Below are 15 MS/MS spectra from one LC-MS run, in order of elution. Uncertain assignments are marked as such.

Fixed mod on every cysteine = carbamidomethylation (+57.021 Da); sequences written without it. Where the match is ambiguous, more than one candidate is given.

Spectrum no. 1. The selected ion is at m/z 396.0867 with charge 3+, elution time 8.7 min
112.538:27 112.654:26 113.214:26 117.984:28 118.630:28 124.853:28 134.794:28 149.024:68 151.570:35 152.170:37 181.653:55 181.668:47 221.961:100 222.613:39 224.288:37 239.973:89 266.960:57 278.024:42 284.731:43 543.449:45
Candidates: no reliable match

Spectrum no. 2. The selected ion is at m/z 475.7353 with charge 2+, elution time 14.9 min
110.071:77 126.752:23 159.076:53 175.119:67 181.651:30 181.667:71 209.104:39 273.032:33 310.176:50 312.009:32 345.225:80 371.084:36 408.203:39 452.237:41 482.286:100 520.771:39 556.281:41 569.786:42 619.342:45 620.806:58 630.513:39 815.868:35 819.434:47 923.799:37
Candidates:
  MAEHHAVR | 90%
Protein's organism: Mycobacterium tuberculosis
Order not shown by the fragments: A2-E3, A6-V7
Fragment ions:
175.119: y_1+
345.225: y_3+
482.286: y_4+
619.342: y_5+
310.176: y_5++
819.434: y_7+
209.104: int HA
110.071: immonium H

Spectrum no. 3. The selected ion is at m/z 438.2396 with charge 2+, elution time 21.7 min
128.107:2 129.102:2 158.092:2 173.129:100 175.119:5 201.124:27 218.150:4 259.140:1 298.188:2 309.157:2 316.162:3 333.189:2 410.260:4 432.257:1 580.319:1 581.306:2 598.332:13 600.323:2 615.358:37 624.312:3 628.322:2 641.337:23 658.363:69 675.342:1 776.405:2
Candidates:
  VWRGETK | 65%
Fragment ions:
776.405: y_6+
628.322: b_5+
129.102: y_1-H2O+
600.323: a_5+

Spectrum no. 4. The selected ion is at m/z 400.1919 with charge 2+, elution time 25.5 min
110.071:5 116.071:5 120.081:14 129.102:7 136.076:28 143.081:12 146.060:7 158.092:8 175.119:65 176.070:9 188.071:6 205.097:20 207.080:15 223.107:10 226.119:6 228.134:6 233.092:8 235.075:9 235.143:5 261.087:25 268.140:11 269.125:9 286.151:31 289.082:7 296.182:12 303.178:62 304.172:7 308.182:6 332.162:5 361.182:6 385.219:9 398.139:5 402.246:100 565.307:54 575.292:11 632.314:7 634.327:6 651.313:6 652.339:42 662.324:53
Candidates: no confident match

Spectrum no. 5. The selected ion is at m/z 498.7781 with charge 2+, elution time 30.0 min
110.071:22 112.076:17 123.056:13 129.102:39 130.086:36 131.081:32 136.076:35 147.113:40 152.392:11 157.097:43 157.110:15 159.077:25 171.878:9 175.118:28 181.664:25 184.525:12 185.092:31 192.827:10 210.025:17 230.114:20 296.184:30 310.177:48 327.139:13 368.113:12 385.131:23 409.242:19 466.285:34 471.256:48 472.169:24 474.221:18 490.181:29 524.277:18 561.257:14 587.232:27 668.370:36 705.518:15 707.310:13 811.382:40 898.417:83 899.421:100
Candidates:
  SAAVAAHIEK | 65%
Fragment ions:
147.113: y_1+
668.370: y_6+
159.077: b_2+
230.114: b_3+
471.256: b_6+
129.102: y_1-H2O+
130.086: y_1-NH3+
131.081: a_2+
110.071: immonium H

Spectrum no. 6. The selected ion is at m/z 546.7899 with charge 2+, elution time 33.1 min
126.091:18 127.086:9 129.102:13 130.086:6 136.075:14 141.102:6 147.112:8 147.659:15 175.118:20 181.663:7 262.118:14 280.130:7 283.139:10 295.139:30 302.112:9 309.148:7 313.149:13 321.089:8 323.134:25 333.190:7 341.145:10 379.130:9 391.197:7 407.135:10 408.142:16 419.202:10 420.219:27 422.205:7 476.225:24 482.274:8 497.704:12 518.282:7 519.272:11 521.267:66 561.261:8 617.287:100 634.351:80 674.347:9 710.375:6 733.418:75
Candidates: no reliable match

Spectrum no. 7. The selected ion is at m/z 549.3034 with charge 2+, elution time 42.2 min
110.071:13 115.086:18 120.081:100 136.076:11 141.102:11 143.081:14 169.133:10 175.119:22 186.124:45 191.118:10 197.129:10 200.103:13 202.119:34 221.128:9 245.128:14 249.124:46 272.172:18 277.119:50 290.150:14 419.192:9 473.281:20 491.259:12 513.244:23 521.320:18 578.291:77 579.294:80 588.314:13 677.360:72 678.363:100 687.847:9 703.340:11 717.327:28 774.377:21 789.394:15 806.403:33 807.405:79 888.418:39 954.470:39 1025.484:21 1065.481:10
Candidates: unidentified
Seems to contain ions of: NVSTGYHNADDALNR [z=3] - y_1+ 175.119, y_4+ 473.281, y_5+ 588.314, y_6+ 703.340, y_7+ 774.377, y_8+ 888.418

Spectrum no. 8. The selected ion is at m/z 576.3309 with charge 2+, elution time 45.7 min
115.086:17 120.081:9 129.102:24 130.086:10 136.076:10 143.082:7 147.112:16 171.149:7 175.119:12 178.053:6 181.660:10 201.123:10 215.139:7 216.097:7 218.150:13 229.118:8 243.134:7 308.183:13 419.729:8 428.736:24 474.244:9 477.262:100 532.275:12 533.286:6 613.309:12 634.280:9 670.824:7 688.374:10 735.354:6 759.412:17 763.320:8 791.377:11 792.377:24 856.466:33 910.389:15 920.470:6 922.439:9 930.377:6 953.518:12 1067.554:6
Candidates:
  VVPPATIANNR | 98%
Order not shown by the fragments: T6-I7, A8-N10
Fragment ions:
175.119: y_1+
474.244: y_4+
688.374: y_6+
759.412: y_7+
856.466: y_8+
428.736: y_8++
953.518: y_9+
477.262: y_9++
419.729: y_8-H2O++
171.149: a_2+
215.139: int TI

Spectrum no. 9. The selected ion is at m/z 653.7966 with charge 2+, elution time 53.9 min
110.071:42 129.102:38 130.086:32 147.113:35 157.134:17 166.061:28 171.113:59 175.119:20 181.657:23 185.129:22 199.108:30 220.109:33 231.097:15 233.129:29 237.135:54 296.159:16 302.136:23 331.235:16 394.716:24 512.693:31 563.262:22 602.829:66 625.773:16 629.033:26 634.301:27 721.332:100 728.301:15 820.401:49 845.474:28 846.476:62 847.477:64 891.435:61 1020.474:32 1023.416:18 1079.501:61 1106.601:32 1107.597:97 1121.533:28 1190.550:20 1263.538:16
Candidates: none found
Seems to contain ions of: LATEAVSAMQER [z=2] - y_1+ 175.119, b_2+ 185.129, y_4+ 563.262, y_5+ 634.301, y_6+ 721.332, y_7+ 820.401, y_8+ 891.435, y_9+ 1020.474, y_10+ 1121.533

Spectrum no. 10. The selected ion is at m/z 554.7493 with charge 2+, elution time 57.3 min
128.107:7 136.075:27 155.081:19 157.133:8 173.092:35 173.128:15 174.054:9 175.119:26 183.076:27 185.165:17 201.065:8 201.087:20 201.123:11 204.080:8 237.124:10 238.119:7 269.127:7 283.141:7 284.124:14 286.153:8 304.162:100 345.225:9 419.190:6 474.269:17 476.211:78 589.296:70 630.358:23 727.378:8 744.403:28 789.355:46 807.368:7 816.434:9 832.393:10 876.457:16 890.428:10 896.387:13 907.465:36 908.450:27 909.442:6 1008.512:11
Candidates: unassigned
Seems to contain ions of: VTYNGVEIGR [z=2] - y_1+ 175.119, b_2+ 201.123, y_3+ 345.225, y_4+ 474.269, y_6+ 630.358, y_7+ 744.403, y_8+ 907.465, y_9+ 1008.512

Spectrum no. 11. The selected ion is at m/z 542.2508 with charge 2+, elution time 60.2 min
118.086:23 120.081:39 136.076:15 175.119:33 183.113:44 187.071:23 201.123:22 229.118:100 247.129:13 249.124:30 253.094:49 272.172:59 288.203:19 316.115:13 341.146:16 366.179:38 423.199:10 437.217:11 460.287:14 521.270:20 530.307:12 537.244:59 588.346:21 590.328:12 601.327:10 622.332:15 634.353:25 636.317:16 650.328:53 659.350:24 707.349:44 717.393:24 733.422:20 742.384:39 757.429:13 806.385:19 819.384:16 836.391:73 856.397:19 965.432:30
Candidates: unassigned
Seems to contain ions of: DHIGNIGEEV [z=2] - y_1+ 118.086, y_2+ 247.129, b_2+ 253.094, b_3+ 366.179, b_4+ 423.199, b_5+ 537.244, b_6+ 650.328, b_7+ 707.349, b_8+ 836.391, b_9+ 965.432

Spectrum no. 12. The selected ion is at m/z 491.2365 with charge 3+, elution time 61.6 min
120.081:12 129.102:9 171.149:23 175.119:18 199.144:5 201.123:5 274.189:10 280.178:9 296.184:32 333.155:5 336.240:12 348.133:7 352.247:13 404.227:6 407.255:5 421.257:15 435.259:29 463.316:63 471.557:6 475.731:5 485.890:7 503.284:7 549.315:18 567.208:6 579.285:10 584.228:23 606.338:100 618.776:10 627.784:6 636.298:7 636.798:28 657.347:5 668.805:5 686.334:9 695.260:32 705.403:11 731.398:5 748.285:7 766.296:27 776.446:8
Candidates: unidentified

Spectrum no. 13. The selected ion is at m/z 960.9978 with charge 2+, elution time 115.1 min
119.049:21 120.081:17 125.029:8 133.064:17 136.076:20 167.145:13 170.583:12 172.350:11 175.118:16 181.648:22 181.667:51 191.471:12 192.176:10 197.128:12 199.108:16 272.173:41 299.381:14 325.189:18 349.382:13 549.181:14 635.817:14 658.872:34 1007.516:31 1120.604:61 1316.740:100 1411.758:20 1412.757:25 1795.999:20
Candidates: no confident match

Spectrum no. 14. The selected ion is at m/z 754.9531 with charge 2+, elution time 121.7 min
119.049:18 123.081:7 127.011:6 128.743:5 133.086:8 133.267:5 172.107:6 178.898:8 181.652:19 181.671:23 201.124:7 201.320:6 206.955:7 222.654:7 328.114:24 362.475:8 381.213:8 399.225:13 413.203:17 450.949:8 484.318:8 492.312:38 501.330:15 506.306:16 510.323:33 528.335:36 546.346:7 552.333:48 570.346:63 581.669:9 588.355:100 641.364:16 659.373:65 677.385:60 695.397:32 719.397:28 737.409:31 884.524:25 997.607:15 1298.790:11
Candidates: unknown

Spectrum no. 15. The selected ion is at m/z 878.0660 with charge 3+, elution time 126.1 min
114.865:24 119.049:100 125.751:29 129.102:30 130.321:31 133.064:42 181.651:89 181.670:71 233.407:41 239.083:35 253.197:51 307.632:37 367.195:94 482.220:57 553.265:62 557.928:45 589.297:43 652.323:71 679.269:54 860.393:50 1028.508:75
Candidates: none found

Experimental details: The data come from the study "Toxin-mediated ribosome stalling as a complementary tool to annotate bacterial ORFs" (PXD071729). The sample was sourced from Mycobacterium tuberculosis H37Rv. The digestion used trypsin. Mass spectrometer used: Orbitrap Eclipse.